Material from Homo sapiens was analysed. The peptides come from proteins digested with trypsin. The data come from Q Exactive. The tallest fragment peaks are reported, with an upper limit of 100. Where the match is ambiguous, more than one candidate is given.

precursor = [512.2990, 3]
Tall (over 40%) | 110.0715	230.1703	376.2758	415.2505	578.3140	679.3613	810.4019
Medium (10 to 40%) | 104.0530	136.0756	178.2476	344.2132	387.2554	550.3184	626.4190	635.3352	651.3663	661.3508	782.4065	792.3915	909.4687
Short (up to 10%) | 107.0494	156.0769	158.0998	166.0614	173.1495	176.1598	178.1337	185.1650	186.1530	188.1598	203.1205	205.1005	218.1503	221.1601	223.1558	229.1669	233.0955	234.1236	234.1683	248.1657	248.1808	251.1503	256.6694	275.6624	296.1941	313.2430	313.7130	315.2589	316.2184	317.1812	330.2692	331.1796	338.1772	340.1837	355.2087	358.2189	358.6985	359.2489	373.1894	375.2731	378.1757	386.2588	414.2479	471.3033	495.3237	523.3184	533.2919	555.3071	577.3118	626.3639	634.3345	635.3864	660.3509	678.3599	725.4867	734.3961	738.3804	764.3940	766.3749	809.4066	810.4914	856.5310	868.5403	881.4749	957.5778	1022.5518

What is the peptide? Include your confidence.
[TMT6plex]-NAYTMVLHK[TMT6plex]
Posterior probability: 99%

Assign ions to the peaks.
- y1, 376.28
- y3, 626.42
- y3++, 313.71
- y4, 725.49
- y5, 856.53
- y6, 957.58
- b1, 344.21
- b2, 415.25
- b3, 578.31
- b4, 679.36
- b5, 810.40
- b6, 909.47
- b7, 1022.55
- y1-NH3, 359.25
- y2-H2O, 495.32
- b4-H2O, 661.35
- b5-H2O, 792.39
- a1, 316.22
- a2, 387.26
- a3, 550.32
- a4, 651.37
- a5, 782.41
- a6, 881.47
- int. TM-CO, 205.10
- int. LH-CO, 223.16
- int. TM, 233.10
- int. LH, 251.15
- Imm-M, 104.05
- Imm-H, 110.07
- Imm-Y, 136.08
- whole tag, 230.17